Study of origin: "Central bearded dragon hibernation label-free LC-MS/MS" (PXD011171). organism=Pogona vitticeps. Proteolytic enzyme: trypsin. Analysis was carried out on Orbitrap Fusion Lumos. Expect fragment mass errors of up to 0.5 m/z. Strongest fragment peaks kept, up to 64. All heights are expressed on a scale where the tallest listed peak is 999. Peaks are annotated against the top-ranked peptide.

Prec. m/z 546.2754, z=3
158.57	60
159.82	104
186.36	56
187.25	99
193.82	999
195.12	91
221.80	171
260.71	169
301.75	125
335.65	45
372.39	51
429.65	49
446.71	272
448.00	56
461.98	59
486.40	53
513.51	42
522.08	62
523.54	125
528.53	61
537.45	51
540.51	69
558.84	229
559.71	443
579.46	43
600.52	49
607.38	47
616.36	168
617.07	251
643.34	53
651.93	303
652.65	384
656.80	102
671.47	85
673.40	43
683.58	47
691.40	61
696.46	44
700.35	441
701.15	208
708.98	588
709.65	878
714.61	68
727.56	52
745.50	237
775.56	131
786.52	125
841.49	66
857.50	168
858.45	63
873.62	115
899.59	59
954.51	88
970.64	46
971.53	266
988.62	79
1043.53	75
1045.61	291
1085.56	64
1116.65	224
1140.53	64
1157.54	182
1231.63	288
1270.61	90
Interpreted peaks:
ion	m/z
y_5	745.50
y_6 +K	873.62
y_7 +D	988.62
y_8 +G	1045.61
y_8++	523.54
y_9 +A	1116.65
y_9++	558.84
y_10 +D	1231.63
y_10++	616.36
y_11++ +A	651.93
y_12++ +N	708.98
b_9++	446.71
y_5-H2O	727.56
y_7-H2O	970.64
y_7-NH3	971.53
y_10-H2O++	607.38
Putative peptide: GYNADAGDKWIWLK
P(correct): 0.99
Chemical formula: C77H109N19O21 | Precursor mass error: -0.1 ppm | Intensity explained: 33% | Backbone bonds with an ion: 8 of 13 | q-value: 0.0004 | Protein match: NADH dehydrogenase [ubiquinone] 1 alpha subcomplex subunit 10, mitochondrial (NDUFA10, A0ABM5EQ19) | Protein positions: 339-352 | Species: Pogona vitticeps